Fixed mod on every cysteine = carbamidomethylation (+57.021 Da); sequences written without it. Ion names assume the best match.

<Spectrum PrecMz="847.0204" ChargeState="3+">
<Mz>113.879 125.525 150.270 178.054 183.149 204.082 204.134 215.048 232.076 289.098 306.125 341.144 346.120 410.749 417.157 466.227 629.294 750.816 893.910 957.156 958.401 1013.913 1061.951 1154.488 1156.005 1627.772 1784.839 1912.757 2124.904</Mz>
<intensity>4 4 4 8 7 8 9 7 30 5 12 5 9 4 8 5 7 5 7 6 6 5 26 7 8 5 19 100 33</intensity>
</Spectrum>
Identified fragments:
204.134  y2
466.227  y4
629.294  y5
1912.757  y14
1061.951  y16++
1154.488  y18++
232.076  b2
289.098  b3
417.157  b4
204.082  a2
346.120  internal-CGQ
Proposed sequence: ACGQPIPWEHCCPWMYFDGK
Posterior probability: 0.90
Mods: only the fixed ones | Formula: C114H155N29O30S4 | Calculated monoisotopic mass: 2538.0377 Da | Precursor mass error: +0.6 ppm | Share of listed intensity explained: 59% | Bond coverage: 7 of 19 | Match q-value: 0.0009 | Protein match: Constitutive coactivator of PPAR-gamma-like protein 1 (FAM120A, Q9NZB2) | Position in protein: 786-805 | Order taken from the database: A1-C2, P5-I6, P7-M15, F17-D18, G19-K20

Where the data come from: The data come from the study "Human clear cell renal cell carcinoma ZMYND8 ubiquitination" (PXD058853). In terms of species, the sample is from Homo sapiens. The sample: strain: HEK293T; material: cell lysate immunoprecipitate; genotype: overexpression of tagged ZMYND8, ubiquitin and SPOP. Proteolysis was carried out with trypsin. Instrument used: LTQ Orbitrap Elite. Peaks come from MaxQuant's processed lists, in which most multiply charged fragments are given as 1+.